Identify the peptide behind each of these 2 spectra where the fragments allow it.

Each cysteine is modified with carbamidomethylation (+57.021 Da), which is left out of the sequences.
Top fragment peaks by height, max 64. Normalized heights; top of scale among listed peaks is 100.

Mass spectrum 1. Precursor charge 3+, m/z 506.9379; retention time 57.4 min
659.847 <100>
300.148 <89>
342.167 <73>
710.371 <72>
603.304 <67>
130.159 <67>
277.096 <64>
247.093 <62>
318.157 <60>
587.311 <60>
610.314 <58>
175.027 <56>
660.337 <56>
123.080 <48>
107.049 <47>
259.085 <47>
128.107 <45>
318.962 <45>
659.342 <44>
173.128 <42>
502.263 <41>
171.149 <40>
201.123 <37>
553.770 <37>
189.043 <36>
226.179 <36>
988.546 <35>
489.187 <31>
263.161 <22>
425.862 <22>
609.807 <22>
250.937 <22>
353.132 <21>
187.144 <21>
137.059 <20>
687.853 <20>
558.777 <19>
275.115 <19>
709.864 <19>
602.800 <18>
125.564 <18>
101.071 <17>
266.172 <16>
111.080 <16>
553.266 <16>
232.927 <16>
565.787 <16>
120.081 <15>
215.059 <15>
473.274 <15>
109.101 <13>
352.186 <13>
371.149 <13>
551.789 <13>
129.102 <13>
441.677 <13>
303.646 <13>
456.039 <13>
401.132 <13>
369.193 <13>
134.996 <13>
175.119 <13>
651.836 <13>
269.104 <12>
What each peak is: -
Putative peptide: not identified
Precursor neutral mass: 1517.792 Da

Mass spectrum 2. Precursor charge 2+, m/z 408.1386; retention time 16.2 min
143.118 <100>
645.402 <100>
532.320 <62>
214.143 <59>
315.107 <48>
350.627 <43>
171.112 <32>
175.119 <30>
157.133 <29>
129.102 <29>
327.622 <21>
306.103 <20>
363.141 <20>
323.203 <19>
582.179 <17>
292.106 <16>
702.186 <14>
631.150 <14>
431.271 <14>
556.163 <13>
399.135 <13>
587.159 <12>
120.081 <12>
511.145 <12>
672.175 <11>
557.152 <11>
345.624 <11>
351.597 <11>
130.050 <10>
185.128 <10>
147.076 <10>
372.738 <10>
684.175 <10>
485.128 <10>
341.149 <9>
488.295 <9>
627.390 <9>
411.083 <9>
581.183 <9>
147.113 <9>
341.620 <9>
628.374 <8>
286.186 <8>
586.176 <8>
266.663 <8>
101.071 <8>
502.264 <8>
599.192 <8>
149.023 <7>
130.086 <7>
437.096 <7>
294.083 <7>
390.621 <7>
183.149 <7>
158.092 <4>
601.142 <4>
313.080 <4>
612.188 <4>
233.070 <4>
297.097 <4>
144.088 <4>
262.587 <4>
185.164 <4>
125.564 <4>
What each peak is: -
Putative peptide: no reliable match
Precursor neutral mass: 814.263 Da

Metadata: Species listed for the study: Mycobacterium tuberculosis and Homo sapiens. Sample conditions: material: blood plasma; extract: FASP tryptic digest. Digest: trypsin. The instrument was Q Exactive, and the fragmentation method was HCD.